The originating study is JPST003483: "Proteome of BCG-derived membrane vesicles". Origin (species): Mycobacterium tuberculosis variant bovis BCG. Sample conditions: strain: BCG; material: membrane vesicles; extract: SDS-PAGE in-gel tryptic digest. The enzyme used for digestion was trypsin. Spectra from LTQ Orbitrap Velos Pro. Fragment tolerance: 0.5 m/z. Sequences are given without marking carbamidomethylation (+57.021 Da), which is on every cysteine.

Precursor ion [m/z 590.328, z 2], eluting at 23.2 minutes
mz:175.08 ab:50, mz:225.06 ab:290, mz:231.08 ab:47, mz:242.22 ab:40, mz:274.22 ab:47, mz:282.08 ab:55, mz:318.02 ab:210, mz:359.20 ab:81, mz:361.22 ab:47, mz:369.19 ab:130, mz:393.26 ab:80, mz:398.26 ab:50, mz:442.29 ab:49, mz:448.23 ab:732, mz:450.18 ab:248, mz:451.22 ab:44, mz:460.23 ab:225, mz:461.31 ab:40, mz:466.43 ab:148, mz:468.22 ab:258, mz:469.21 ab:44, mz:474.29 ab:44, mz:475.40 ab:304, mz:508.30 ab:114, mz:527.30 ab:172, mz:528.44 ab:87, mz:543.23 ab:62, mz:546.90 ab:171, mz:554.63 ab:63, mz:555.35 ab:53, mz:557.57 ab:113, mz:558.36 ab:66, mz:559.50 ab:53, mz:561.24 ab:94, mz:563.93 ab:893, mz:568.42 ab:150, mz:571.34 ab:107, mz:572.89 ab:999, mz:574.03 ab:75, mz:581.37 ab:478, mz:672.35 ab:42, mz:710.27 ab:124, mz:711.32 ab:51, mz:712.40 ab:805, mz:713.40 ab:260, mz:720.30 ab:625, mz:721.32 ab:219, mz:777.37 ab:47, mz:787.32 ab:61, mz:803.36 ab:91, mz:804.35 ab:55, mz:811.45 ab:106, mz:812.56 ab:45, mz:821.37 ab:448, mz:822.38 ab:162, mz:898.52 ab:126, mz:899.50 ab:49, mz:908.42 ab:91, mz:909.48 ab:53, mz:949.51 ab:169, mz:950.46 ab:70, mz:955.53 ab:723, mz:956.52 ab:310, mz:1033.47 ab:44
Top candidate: SHGSVPIVVER [0.99]
Mods: none; Cleavages seen: 7 of 10; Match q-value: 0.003; Protein match: Zinc metalloprotease Rip1 (rip1, P9WHS3); Protein positions: 191-201; Observed mass: 1178.641 Da; Stretches of unproven order: P6-V8, V9-E10
Marked peaks:
m/z 175.08: y1+
m/z 712.40: y6+
m/z 811.45: y7+
m/z 898.52: y8+
m/z 955.53: y9+
m/z 546.90: y10++
m/z 225.06: b2+
m/z 282.08: b3+
m/z 369.19: b4+
m/z 468.22: b5+
m/z 777.37: b8+
m/z 450.18: b5-H2O+
m/z 581.37: precursor-H2O++
m/z 469.21: b5+ M+1
m/z 713.40: y6+ M+1
m/z 812.56: y7+ M+1
m/z 899.50: y8+ M+1
m/z 956.52: y9+ M+1